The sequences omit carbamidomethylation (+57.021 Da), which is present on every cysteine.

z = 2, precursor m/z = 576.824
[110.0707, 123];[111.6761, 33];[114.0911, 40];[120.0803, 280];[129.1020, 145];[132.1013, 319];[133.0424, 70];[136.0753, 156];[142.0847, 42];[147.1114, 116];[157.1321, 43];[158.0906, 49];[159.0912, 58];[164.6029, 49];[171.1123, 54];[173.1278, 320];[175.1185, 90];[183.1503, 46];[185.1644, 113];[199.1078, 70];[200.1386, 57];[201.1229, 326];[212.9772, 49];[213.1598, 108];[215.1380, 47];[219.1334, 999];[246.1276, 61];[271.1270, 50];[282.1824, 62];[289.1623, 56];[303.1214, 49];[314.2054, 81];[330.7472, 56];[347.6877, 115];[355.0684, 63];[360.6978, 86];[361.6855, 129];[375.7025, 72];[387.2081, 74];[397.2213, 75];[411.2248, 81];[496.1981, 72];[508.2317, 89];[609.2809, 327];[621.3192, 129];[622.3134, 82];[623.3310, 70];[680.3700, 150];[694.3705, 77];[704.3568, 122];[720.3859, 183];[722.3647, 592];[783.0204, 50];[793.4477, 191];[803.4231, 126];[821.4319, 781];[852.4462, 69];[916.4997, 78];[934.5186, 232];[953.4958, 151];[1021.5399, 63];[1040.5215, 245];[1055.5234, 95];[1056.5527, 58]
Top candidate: TPCHLLVLSL, confident
Mods: only the fixed ones | Theoretical neutral mass: 1151.6373 Da | Explained intensity: 60% | Backbone bonds with an ion: 7 of 9 | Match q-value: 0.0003 | Protein match: RPE-retinal G protein-coupled receptor (RGR, P47804) | Protein positions: 49-58 | Protein's organism: Homo sapiens | Order not shown by the fragments: T1-P2, C3-H4
Fragment ions:
[110.0707, 123] <imm(H)>;[111.6761, 33] <?>;[114.0911, 40] <y1-H2O>;[120.0803, 280] <?>;[129.1020, 145] <?>;[132.1013, 319] <y1>;[133.0424, 70] <imm(C(cam))>;[136.0753, 156] <?>;[142.0847, 42] <?>;[147.1114, 116] <?>;[157.1321, 43] <?>;[158.0906, 49] <?>;[159.0912, 58] <?>;[164.6029, 49] <?>;[171.1123, 54] <a2>;[173.1278, 320] <?>;[175.1185, 90] <?>;[183.1503, 46] <?>;[185.1644, 113] <internal LV-CO>;[199.1078, 70] <b2>;[200.1386, 57] <?>;[201.1229, 326] <y2-H2O>;[212.9772, 49] <?>;[213.1598, 108] <internal LV>;[215.1380, 47] <?>;[219.1334, 999] <y2>;[246.1276, 61] <?>;[271.1270, 50] <?>;[282.1824, 62] <?>;[289.1623, 56] <?>;[303.1214, 49] <?>;[314.2054, 81] <y3-H2O>;[330.7472, 56] <?>;[347.6877, 115] <?>;[355.0684, 63] <?>;[360.6978, 86] <?>;[361.6855, 129] <b6(2+)>;[375.7025, 72] <?>;[387.2081, 74] <?>;[397.2213, 75] <?>;[411.2248, 81] <b7(2+)>;[496.1981, 72] <b4>;[508.2317, 89] <internal PCHL>;[609.2809, 327] <b5>;[621.3192, 129] <internal PCHLL>;[622.3134, 82] <?>;[623.3310, 70] <?>;[680.3700, 150] <?>;[694.3705, 77] <a6>;[704.3568, 122] <b6-H2O>;[720.3859, 183] <internal PCHLLV>;[722.3647, 592] <b6>;[783.0204, 50] <?>;[793.4477, 191] <?>;[803.4231, 126] <b7-H2O>;[821.4319, 781] <b7>;[852.4462, 69] <?>;[916.4997, 78] <b8-H2O>;[934.5186, 232] <b8>;[953.4958, 151] <?>;[1021.5399, 63] <b9>;[1040.5215, 245] <?>;[1055.5234, 95] <?>;[1056.5527, 58] <?>

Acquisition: Species of origin: Homo sapiens. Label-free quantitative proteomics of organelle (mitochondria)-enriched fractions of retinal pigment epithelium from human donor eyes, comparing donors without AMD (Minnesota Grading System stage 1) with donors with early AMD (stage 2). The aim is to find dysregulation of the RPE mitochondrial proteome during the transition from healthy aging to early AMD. Recorded for this sample: material: retinal pigment epithelium, organelle-enriched fraction; clinical group: early AMD (Minnesota Grading System stage 2). Cleavage enzyme: trypsin. The spectra were recorded on Orbitrap Fusion Lumos.